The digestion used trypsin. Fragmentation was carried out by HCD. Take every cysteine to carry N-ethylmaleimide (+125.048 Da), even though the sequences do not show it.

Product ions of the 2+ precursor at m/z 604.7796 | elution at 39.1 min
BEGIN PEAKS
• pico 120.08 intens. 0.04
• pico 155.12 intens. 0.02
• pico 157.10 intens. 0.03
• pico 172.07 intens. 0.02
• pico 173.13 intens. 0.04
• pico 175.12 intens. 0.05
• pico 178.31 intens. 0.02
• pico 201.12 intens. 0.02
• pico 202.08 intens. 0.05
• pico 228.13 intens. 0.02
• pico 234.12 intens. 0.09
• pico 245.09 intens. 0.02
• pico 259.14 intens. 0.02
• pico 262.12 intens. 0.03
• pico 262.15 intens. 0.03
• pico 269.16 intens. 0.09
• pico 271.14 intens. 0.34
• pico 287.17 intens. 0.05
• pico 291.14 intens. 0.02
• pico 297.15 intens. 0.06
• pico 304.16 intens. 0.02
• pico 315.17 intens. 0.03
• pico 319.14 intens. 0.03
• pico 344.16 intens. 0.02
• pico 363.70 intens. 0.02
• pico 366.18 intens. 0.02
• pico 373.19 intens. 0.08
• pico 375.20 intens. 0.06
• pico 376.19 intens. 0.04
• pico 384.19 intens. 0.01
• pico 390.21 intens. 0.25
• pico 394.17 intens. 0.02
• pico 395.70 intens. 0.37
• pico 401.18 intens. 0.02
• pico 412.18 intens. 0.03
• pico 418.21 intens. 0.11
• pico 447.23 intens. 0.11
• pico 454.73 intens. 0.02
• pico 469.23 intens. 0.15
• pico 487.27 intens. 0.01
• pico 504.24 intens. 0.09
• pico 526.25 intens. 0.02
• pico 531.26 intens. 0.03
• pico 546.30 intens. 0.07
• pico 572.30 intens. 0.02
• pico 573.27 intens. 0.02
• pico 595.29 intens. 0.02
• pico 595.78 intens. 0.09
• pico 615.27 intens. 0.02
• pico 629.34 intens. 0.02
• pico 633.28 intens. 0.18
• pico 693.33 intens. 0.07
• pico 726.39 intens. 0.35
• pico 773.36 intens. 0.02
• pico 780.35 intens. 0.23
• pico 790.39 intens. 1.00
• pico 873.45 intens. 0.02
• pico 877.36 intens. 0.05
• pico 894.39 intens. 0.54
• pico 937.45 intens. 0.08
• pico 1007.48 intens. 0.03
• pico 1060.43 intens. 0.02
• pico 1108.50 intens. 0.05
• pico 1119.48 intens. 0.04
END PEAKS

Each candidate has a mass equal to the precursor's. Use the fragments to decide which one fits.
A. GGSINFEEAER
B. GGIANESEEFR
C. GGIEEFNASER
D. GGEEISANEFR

Option A, GGSINFEEAER. Compare the matched b and y ions: 10 for A, 2 for B, 4 for C and 1 for D.

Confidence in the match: 99%
Ions assigned: [(175.12, "y1"), (304.16, "y2"), (375.20, "y3"), (504.24, "y4"), (633.28, "y5"), (780.35, "y6"), (894.39, "y7"), (1007.48, "y8"), (202.08, "b3"), (315.17, "b4"), (615.27, "y5-H2O"), (877.36, "y7-NH3"), (297.15, "b4-H2O"), (412.18, "b5-NH3"), (287.17, "a4"), (120.08, "immonium F")]
Likely interfering peptide: VGNFPM[+15.9949]VANSR, charge 2, m/z 604.30; its peaks: b2 157.10, y2 262.15, b3 271.14, y3 376.19, b4 418.21, y4 447.23, y5 546.30, y6 693.33, y7 790.39, y8 937.45